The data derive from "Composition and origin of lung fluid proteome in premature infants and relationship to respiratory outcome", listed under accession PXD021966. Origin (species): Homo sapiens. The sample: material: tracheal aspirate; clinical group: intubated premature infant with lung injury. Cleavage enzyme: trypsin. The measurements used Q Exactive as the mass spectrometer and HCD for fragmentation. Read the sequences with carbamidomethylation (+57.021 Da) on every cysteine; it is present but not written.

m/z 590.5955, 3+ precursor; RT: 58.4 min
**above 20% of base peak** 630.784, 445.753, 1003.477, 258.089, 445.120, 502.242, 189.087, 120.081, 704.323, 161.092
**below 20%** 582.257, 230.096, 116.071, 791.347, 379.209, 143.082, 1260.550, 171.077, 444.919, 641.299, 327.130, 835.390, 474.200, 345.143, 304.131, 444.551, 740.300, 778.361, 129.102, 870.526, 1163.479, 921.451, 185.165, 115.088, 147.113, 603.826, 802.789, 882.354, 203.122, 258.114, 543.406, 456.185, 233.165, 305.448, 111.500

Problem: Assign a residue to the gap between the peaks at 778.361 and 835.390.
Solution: The match is glycine (G): gap 57.029, residue mass 57.021.

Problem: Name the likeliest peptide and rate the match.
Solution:
* STSSFPCPAGHFN(+0.98)GFR (98%)

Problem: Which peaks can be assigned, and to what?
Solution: 379.209 [y3], 641.299 [y5], 778.361 [y6], 835.390 [y7], 1003.477 [y9], 502.242 [y9++], 582.257 [y10++], 1260.550 [y11], 630.784 [y11++], 704.323 [y12++], 791.347 [y14++], 189.087 [b2], 171.077 [b2-H2O], 345.143 [b4-H2O], 161.092 [a2], 230.096 [PC-CO internal], 258.089 [PC internal], 120.081 [imm(F)]

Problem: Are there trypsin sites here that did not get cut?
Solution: Count: 0.

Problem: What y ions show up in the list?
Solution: y3, y5, y6, y7, y9, y10, y11, y12 and y14.